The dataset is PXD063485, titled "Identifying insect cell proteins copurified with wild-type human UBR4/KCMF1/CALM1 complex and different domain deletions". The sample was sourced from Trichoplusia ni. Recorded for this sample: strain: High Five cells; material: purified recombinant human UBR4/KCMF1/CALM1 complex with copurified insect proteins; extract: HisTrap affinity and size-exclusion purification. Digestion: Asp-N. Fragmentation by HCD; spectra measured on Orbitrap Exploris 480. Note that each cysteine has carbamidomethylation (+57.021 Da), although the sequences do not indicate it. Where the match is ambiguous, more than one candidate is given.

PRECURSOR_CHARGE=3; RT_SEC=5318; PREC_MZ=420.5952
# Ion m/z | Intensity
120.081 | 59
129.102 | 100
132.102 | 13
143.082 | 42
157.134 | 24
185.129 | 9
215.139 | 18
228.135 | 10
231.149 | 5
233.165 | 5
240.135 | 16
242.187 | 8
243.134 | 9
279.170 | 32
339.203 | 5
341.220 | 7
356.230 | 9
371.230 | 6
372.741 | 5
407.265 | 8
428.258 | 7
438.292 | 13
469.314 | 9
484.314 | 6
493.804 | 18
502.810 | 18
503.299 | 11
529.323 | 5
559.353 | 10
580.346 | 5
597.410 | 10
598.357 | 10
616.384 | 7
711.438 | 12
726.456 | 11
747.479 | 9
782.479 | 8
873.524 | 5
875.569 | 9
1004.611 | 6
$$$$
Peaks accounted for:
y(1)	132.102
y(2)	279.170
y(3)	407.265
y(6)	747.479
y(7)	875.569
y(7)++	438.292
y(8)	1004.611
y(8)++	502.810
y(9)++	559.353
b(2)	143.082
y(8)-H2O++	493.804
int. AL-CO	157.134
int. AL	185.129
int. LE-CO	215.139
int. IN	228.135
int. KI	242.187
int. LE	243.134
int. INL	341.220
int. KIN	356.230
int. LEK	371.230
int. KINL	469.314
int. LEKI	484.314
int. NLKF	503.299
Imm-F	120.081
Top candidate: AALEKINLKFI
Confidence: secure, 99%
Alternatives: -
Modifications: none
Precursor mass error: -0.9 ppm
Matched intensity: 62%
Taxon: Trichoplusia ni
Observed mass: 1258.764 Da
Peptide ends: one end was not made by the enzyme
Residues the ladder does not order: I6-L8